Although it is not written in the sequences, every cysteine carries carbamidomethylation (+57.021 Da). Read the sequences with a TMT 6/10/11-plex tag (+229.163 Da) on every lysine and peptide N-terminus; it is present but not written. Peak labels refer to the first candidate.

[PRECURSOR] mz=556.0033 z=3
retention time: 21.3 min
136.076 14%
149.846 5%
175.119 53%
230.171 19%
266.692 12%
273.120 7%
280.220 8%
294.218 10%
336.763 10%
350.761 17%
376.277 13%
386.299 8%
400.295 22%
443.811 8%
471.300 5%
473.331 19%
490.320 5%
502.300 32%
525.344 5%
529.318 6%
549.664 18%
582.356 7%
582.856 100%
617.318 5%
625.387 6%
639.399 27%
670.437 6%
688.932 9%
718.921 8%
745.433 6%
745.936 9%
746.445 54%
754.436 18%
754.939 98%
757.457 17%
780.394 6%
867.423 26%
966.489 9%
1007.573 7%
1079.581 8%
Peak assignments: immonium Y at 136.076, y1 at 175.119, intact tag at 230.171, y2-NH3 at 273.120, b1^2 at 294.218, b2^2 at 350.761, b3^2 at 400.295, b4^2 at 443.811, y4 at 502.300, b5^2 at 525.344, b6^2 at 582.856, b7^2 at 639.399, b8^2 at 688.932, b9^2 at 746.445, y6 at 780.394, y7 at 867.423, y8 at 966.489, y9 at 1079.581
Peptide candidates:
- KLVSYDIVDR	99%
Elemental formula: C70[13C]8H130N16[15N]2O21
Theoretical neutral mass: 1664.9867 Da
Error: +0.8 ppm
Intensity explained: 59%
Bonds covered: 9 of 9
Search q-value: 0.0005
Observed mass: 1664.988 Da

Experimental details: In terms of species, the sample is from Chlamydomonas reinhardtii. Proteins were digested with trypsin. The instrument was Orbitrap Fusion, and the fragmentation method was HCD.